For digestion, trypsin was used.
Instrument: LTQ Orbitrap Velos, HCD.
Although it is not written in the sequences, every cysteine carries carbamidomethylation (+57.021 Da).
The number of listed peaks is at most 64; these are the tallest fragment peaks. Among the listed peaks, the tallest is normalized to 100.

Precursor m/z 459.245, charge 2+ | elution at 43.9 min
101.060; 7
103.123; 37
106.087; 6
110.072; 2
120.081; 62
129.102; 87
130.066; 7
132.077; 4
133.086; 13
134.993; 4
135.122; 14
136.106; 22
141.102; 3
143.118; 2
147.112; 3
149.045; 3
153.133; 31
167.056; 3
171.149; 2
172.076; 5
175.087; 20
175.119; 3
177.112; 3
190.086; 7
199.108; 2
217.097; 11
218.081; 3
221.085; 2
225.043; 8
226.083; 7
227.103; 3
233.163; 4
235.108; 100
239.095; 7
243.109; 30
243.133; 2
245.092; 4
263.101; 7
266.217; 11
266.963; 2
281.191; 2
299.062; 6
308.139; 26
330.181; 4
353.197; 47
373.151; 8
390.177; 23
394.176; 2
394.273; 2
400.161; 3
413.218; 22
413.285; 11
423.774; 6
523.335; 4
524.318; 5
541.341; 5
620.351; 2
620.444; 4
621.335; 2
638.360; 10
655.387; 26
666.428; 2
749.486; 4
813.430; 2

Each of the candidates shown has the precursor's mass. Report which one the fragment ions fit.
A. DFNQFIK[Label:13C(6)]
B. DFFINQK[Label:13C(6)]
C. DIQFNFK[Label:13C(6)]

Pick A, DFNQFIK[Label:13C(6)]. In terms of matched b and y ions, the counts are 6 for A, 4 for B and 1 for C.

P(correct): 99%
Assignments: immonium F (120.081), y1-H2O (135.122), y1-NH3 (136.106), y1 (153.133), a2 (235.108), b2-H2O (245.092), b2 (263.101), y2 (266.217), FNQ internal (390.177), y3 (413.285), y4-H2O (523.335), y4-NH3 (524.318), y4 (541.341), y5-NH3 (638.360), y5 (655.387)